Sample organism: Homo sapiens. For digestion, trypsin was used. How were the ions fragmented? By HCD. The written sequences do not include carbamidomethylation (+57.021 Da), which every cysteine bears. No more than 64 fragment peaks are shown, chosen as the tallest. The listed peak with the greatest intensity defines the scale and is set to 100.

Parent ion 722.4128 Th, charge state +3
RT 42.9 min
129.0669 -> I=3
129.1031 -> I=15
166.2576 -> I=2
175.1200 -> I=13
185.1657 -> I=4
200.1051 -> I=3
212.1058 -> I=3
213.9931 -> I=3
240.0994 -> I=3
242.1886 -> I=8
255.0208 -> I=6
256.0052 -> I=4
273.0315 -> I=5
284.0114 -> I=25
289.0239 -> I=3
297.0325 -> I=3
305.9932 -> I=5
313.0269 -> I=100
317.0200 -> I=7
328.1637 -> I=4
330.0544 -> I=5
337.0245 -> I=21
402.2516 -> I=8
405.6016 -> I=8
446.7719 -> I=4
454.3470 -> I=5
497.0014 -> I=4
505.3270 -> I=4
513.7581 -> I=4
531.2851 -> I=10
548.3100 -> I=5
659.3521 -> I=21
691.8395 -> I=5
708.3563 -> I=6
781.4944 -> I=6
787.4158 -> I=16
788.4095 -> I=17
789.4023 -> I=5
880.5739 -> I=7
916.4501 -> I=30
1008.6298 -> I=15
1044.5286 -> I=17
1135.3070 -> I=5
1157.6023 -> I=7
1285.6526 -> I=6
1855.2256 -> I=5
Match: LKVIAQQVQLQQ(+0.98)QQEQVR, moderate; LKVIAQQVQLQQQ(+0.98)QEQVR, very low
Observed mass: 2164.217 Da
Marked peaks for the leading candidate: {"y_1": 175.1200, "y_3": 402.2516, "y_4": 531.2851, "y_5": 659.3521, "y_6": 787.4158, "y_7": 916.4501, "y_8": 1044.5286, "y_9": 1157.6023, "y_10": 1285.6526, "b_2": 242.1886, "b_4": 454.3470, "b_7": 781.4944, "b_8": 880.5739, "b_9": 1008.6298, "y_8-H2O(2+)": 513.7581, "int. AQQ": 328.1637}